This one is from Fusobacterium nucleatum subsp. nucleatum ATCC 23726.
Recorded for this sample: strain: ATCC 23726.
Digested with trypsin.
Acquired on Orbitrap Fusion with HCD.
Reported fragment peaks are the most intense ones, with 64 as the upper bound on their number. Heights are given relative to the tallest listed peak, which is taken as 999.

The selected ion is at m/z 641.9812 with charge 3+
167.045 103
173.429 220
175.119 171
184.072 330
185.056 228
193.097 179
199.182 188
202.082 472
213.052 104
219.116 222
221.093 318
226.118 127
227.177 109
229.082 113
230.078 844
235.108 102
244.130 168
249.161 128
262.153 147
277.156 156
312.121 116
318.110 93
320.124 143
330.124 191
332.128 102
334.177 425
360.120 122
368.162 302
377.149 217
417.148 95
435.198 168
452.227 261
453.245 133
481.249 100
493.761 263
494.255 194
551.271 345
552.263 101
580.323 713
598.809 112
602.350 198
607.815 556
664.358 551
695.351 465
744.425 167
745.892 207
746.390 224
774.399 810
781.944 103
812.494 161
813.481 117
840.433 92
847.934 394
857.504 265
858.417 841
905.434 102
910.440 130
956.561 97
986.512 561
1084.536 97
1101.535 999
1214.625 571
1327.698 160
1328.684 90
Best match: NDFGYLIDKYDKW(+3.99)SR
ID confidence: toss-up
Other candidates: NDFGYIIDKYDKW(+3.99)SR, toss-up
Marked peaks (first sequence): 175.119 = y1, 193.097 = int GY-CO, 199.182 = int LI-CO, 202.082 = a2, 213.052 = b2-NH3, 221.093 = int GY, 227.177 = int LI, 230.078 = b2, 244.130 = int DK, 249.161 = int YL-CO, 262.153 = y2, 277.156 = int YL, 320.124 = int DFG, 334.177 = int GYL, 360.120 = b3-NH3, 368.162 = int FGY, 377.149 = b3, 417.148 = b4-NH3, 435.198 = y3-NH3, 452.227 = y3, 481.249 = int FGYL, 493.761 = y7++, 551.271 = y8++, 580.323 = y4, 598.809 = y9-H2O++, 607.815 = y9++, 664.358 = y10++, 695.351 = y5, 745.892 = y11++, 746.390 = y11++ isotope, 774.399 = y12++, 847.934 = y13++, 858.417 = y6, 986.512 = y7, 1101.535 = y8, 1214.625 = y9, 1327.698 = y10